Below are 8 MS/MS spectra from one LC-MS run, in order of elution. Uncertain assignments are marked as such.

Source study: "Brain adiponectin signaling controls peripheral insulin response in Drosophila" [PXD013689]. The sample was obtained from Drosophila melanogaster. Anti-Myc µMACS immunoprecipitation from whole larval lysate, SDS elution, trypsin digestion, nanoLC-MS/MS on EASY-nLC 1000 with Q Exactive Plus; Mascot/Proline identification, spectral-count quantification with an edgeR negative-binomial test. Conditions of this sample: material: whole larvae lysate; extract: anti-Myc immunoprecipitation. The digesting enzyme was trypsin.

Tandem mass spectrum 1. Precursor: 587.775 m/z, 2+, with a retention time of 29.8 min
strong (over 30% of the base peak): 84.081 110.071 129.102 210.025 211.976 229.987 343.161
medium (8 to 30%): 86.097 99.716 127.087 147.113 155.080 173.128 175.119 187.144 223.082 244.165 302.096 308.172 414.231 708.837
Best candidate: unidentified
Precursor neutral mass: 1173.535 Da

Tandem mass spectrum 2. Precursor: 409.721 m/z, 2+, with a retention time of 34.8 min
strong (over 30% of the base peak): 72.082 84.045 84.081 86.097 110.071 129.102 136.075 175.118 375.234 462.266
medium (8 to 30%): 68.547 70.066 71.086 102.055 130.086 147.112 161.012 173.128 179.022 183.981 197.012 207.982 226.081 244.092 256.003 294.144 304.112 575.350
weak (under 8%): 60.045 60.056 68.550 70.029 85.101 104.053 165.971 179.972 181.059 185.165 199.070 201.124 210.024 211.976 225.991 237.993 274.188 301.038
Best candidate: ENLSTVR, 90%
Chemical formula: C33H59N11O13; Cleavages seen: 5 of 6; Protein's organism: Drosophila melanogaster; Precursor neutral mass: 817.427 Da; Order taken from the database: E1-N2
Peak annotations:
y1 175.12
y2 274.19
y3 375.23
y4 462.27
y5 575.35
b2 244.09
b2-H2O 226.08
a1 102.06
Imm-S 60.05
Imm-V 72.08
Imm-E-H2O 84.05
Imm-L/I 86.10

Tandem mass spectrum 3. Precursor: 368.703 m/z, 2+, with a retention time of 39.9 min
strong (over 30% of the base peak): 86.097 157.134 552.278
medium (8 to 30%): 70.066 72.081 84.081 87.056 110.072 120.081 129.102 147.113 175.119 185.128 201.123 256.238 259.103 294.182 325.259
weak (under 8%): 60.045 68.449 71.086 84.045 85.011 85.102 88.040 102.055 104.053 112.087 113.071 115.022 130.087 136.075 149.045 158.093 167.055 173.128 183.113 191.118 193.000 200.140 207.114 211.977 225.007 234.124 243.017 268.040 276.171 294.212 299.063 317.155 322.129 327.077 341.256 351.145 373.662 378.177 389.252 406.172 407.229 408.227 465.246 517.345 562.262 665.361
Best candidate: ALSGNFK, 95%
Chemical formula: C33H53N9O10; Cleavages seen: 6 of 6; Protein's organism: Drosophila melanogaster; Precursor neutral mass: 735.391 Da; Order taken from the database: none
Peak annotations:
y1 147.11
y2 294.18
y3 408.23
y4 465.25
y5 552.28
y6 665.36
b2 185.13
y1-H2O 129.10
y1-NH3 130.09
y2-H2O 276.17
a2 157.13
int(LS-CO) 173.13
int(LS-H2O) 183.11
int(LS) 201.12
int(SGN) 259.10
int(SGNF) 406.17
Imm-S 60.05
Imm-K-NH3 84.08
Imm-L/I 86.10
Imm-N 87.06
Imm-F 120.08

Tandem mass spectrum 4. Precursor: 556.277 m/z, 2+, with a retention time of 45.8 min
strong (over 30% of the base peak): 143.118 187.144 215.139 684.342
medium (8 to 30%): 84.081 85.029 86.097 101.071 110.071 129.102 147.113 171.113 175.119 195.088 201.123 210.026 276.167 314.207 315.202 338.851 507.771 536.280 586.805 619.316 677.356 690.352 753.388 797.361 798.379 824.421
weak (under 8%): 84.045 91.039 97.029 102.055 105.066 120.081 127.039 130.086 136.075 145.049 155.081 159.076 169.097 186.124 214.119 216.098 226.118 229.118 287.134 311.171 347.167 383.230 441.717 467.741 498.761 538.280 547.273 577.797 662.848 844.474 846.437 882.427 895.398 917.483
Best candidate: no peptide assigned
Precursor neutral mass: 1110.539 Da

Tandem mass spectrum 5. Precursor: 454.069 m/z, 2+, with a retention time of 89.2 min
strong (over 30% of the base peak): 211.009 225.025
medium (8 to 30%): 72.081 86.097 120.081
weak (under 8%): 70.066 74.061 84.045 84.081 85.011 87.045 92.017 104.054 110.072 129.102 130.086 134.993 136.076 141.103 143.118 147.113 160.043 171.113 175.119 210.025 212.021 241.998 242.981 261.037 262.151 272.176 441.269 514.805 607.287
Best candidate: none found
Precursor neutral mass: 906.123 Da

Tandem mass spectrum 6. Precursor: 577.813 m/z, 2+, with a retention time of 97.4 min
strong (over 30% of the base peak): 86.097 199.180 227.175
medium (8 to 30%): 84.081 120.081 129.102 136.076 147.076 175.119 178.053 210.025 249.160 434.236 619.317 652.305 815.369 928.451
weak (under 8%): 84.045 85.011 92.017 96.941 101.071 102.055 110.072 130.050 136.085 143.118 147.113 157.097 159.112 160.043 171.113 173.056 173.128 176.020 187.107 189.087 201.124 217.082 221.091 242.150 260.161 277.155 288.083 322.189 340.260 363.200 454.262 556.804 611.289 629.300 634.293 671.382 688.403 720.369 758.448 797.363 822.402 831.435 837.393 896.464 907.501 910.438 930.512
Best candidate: not identified
Precursor neutral mass: 1153.611 Da

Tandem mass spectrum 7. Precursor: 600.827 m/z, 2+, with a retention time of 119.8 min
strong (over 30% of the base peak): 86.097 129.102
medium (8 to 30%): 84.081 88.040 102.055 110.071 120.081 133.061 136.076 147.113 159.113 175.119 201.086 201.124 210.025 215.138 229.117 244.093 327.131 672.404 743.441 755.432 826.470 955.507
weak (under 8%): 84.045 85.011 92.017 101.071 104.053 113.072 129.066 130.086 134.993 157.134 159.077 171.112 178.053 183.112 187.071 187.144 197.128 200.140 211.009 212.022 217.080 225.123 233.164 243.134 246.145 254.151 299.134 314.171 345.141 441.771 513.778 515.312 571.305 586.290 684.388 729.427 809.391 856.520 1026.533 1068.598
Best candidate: unidentified
Precursor neutral mass: 1199.639 Da

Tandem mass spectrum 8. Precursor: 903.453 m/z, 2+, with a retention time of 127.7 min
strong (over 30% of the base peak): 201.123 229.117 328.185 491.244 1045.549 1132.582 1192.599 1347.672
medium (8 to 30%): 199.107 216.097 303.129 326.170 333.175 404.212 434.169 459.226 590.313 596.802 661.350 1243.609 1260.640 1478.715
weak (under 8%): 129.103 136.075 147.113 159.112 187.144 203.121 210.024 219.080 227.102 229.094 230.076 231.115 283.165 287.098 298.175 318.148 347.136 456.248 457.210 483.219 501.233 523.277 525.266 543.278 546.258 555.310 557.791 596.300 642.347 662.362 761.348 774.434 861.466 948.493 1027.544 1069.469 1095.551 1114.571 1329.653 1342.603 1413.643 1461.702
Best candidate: TLNDGLPPMVTAQFSSK, 35% / none of these, 65%
Precursor neutral mass: 1804.891 Da
Peak annotations:
y1 147.11
y5 596.30
y10 1095.55
y11 1192.60
y11++ 596.80
b5 501.23
y1-H2O 129.10
y9-NH3++ 491.24
b5-H2O 483.22
a2 187.14